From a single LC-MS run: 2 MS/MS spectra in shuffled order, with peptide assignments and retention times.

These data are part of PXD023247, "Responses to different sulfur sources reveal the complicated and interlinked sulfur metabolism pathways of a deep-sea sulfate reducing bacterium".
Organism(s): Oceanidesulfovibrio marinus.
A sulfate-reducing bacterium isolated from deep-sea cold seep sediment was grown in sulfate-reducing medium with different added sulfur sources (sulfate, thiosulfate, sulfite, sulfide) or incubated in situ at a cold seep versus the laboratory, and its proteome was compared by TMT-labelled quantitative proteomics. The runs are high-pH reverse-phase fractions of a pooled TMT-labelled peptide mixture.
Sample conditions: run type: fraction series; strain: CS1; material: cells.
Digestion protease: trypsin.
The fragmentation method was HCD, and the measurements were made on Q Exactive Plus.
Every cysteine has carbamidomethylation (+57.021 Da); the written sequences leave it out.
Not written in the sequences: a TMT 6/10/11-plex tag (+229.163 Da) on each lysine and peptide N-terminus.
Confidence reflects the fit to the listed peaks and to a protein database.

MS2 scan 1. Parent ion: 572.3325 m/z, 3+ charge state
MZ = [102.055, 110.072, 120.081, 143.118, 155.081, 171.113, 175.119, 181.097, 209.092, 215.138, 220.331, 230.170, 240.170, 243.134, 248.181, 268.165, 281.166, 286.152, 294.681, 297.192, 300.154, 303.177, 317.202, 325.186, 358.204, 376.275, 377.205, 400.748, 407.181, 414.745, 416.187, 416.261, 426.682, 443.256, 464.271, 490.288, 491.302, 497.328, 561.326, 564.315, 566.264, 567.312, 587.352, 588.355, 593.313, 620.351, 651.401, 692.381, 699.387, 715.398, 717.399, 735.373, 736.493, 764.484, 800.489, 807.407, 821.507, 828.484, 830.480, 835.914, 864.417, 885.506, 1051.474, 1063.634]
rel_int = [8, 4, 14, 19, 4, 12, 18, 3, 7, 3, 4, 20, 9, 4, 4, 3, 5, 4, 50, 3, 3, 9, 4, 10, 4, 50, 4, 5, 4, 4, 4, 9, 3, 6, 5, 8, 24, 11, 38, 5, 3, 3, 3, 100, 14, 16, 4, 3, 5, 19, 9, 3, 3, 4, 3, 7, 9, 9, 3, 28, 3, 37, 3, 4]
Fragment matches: 102.055: E immonium | 143.118: internal GI-CO | 155.081: internal PG | 171.113: internal GI | 215.138: internal LE-CO | 230.170: cleaved tag | 243.134: internal LE | 268.165: internal PGI | 294.681: y3(2+) | 300.154: internal GLE | 325.186: internal PGIG | 376.275: y1 | 377.205: b1 | 490.288: b2 | 491.302: y2 | 497.328: b3-CH4SO | 561.326: b3 | 567.312: internal PGIGLE | 588.355: y3 | 651.401: b5-CH4SO | 699.387: y4-H2O | 715.398: b5 | 717.399: y4 | 764.484: b6-CH4SO | 800.489: a6 | 821.507: b7-CH4SO | 828.484: b6 | 830.480: y5 | 885.506: b7 | 1063.634: b9-CH4SO
Suggested sequence: M[+15.9949]IAPGIGLEPDK - 99%
Elution time: 39.4 minutes

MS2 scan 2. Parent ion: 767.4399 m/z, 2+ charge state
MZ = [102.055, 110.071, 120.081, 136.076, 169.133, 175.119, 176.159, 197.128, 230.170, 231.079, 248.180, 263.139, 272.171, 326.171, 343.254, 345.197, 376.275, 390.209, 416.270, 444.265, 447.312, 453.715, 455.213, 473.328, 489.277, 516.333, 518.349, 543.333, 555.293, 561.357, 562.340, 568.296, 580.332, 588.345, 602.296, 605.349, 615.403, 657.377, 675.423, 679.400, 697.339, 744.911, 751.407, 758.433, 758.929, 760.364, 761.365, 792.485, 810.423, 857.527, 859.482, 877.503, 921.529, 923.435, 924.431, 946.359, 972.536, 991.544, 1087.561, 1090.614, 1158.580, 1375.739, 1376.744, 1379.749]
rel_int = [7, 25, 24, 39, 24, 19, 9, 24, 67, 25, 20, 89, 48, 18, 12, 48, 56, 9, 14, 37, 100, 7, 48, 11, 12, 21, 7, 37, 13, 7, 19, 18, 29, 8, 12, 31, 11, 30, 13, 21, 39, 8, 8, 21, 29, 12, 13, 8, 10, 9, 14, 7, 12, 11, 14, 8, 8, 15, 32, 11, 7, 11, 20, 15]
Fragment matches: 230.170: cleaved tag | 345.197: b1 | 376.275: y1 | 416.270: a2 | 444.265: b2 | 447.312: y2 | 543.333: b3 | 562.340: y3 | 657.377: b4 | 675.423: y4 | 758.433: precursor-H2O(2+) | 758.929: precursor-NH3(2+) | 859.482: y5-H2O | 877.503: y5 | 972.536: b6 | 991.544: y6 | 1087.561: b7 | 1090.614: y7
Suggested sequence: DVVNW[+15.9949]LDAK - 90%
Elution time: 41.1 minutes